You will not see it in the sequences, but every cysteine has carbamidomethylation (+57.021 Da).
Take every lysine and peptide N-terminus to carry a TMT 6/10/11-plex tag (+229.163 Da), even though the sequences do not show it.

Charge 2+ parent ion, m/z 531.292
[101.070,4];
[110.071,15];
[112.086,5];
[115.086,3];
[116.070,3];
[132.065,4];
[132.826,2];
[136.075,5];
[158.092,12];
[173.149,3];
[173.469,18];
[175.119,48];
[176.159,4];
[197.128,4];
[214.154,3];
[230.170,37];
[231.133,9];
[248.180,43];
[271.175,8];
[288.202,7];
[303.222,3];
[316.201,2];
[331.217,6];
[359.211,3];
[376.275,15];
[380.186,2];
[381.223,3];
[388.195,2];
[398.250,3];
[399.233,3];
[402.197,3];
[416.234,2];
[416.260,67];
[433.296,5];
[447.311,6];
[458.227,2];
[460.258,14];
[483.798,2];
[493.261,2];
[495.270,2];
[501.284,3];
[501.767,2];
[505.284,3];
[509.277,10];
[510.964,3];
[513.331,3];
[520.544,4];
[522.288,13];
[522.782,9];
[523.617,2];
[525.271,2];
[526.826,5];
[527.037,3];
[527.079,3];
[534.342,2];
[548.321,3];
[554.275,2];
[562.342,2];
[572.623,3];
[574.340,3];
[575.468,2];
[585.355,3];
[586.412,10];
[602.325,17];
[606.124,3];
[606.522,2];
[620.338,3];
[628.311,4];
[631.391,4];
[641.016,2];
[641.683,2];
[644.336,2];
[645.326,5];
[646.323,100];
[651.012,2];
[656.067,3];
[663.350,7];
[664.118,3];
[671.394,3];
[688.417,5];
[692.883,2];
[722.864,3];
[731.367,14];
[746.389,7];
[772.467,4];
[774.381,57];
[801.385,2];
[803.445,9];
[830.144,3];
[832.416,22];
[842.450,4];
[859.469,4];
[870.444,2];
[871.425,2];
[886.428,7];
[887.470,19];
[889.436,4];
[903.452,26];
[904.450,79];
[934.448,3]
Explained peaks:
mz,ion
175.119,y1
288.202,y2
416.260,y3
602.325,y5
731.367,y6
331.217,b1
460.258,b2
646.323,b4
774.381,b5
887.470,b6
158.092,y1-NH3
271.175,y2-NH3
398.250,y3-H2O
399.233,y3-NH3
628.311,b4-H2O
870.444,b6-NH3
303.222,a1
746.389,a5
859.469,a6
522.288,prec-H2O 2+
522.782,prec-NH3 2+
101.070,Imm-Q
112.086,Imm-R-NH3
230.170,cleaved tag
First choice: TEADQIR
Probability: 0.90
Modified residues: only the fixed ones; Monoisotopic mass: 1060.5716 Da; Explained intensity: 50%; Protein's organism: Chaetomium thermophilum; Precursor neutral mass: 1060.569 Da; Order taken from the database: A3-D4

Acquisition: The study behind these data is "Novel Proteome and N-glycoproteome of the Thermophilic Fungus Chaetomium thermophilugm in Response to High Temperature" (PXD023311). Taxon: Thermochaetoides thermophila. Conditions of this sample: strain: CGMCC 3.17990; material: mycelium; medium: CCM medium; time: 3 days growth; temperature: 30, 50 and 55 °C mixed in one TMT set; fraction: 2. Proteins were cut into peptides with trypsin. Instrument and fragmentation method: Q Exactive Plus, HCD.